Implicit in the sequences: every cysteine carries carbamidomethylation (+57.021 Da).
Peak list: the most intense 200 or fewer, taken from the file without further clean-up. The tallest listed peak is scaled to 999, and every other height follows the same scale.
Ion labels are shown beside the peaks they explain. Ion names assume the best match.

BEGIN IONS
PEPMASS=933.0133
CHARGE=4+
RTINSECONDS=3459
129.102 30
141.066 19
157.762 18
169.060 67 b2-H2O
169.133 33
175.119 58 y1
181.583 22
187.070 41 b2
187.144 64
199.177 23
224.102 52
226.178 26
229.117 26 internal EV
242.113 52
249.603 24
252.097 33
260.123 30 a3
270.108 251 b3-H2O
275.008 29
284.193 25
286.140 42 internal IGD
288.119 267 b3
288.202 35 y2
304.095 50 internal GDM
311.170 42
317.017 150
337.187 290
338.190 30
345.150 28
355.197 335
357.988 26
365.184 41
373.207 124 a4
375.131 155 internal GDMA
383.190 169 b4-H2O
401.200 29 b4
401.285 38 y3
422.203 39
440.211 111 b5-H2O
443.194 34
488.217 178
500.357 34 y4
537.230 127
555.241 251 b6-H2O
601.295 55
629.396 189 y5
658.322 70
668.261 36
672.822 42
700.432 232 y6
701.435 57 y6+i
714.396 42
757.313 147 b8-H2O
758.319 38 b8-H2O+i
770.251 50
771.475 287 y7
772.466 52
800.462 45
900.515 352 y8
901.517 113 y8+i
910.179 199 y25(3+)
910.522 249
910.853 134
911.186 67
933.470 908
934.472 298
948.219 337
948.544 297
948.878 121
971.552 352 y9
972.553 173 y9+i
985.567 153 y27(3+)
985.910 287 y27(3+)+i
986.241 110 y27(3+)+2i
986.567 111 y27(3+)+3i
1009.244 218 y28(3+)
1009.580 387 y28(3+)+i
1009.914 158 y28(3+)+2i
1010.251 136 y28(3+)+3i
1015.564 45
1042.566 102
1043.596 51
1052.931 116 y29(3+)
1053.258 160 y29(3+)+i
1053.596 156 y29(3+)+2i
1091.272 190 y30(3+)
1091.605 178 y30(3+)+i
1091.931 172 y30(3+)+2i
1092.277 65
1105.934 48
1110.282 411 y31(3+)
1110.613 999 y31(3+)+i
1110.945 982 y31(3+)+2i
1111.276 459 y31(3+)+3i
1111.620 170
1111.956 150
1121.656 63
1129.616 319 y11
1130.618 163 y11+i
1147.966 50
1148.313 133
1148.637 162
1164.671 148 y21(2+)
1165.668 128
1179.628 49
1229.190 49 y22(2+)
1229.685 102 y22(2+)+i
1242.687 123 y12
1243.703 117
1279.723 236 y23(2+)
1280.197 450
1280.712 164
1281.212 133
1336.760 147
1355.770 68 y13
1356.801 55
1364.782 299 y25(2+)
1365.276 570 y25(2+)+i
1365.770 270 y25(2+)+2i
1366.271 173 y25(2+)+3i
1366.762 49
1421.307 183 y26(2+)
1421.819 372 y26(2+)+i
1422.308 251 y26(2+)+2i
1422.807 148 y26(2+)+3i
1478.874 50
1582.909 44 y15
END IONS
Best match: EGTIGDMAILGITESFQVKRQVLLSAAEAAEVILR
Estimated confidence: 99%
Mods: none
Calculated mass: 3728.0182 Da
Precursor error: +1.6 ppm
Backbone bonds with an ion: 25 of 34
Protein match: T-complex protein 1 subunit beta (CCT2, P78371)
Location: 482-516
Taxon: Homo sapiens
Neutral mass: 3728.024 Da

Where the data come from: Species: Homo sapiens. The proteins had been digested by trypsin. The data were collected using HCD fragmentation.